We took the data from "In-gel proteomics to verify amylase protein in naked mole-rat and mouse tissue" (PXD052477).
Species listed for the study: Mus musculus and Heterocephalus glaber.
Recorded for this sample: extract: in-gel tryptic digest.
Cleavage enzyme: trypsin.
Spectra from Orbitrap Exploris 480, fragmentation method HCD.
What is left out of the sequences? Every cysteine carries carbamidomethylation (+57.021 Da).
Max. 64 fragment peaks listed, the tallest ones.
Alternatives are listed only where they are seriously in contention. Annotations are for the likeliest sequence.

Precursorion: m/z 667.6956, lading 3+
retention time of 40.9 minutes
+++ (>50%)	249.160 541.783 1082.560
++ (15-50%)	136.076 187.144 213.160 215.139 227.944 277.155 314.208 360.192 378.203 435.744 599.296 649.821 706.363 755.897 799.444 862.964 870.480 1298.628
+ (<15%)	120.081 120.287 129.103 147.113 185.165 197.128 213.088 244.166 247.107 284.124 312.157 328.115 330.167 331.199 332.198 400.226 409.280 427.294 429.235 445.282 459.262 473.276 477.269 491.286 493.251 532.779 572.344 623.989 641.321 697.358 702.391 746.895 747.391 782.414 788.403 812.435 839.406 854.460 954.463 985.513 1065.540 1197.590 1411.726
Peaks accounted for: 129.10 -> y1-H2O, 136.08 -> imm(Y), 147.11 -> y1, 185.17 -> internal-LV-CO, 187.14 -> internal-TL-CO, 197.13 -> internal-TL-H2O, 213.09 -> internal-DP, 213.16 -> internal-LV, 215.14 -> internal-TL, 244.17 -> y2, 249.16 -> a2, 277.16 -> b2, 284.12 -> internal-PDA, 312.16 -> internal-LTD-H2O, 314.21 -> internal-TLV, 328.12 -> internal-DPD, 330.17 -> internal-LTD, 331.20 -> y3, 360.19 -> b3-H2O, 378.20 -> b3, 400.23 -> y7++, 427.29 -> internal-TLVL, 429.24 -> internal-VLTD, 435.74 -> y8++, 473.28 -> b4-H2O, 477.27 -> internal-YTLV, 491.29 -> b4, 532.78 -> y10-H2O++, 541.78 -> y10++, 572.34 -> b5-H2O, 599.30 -> y11++, 649.82 -> y12++, 697.36 -> y13-H2O++, 702.39 -> y6, 706.36 -> y13++, 746.90 -> y14-H2O++, 747.39 -> y14-NH3++, 755.90 -> y14++, 782.41 -> y7-NH3, 799.44 -> y7, 812.44 -> y15++, 862.96 -> y16++, 870.48 -> y8, 985.51 -> y9, 1065.54 -> y10-NH3, 1082.56 -> y10, 1197.59 -> y11, 1298.63 -> y12, 1411.73 -> y13
Shortlist:
- LYTLVLTDPDAPSRQSPK (high)
Modifications: none | Monoisotopic mass: 2000.0579 Da | Share of listed intensity explained: 91% | Source protein: Phosphatidylethanolamine-binding protein 1 (PEBP1, A0A0P6IWS9) | Residues: 63-80 | Protein's organism: Heterocephalus glaber | Precursor neutral mass: 2000.065 Da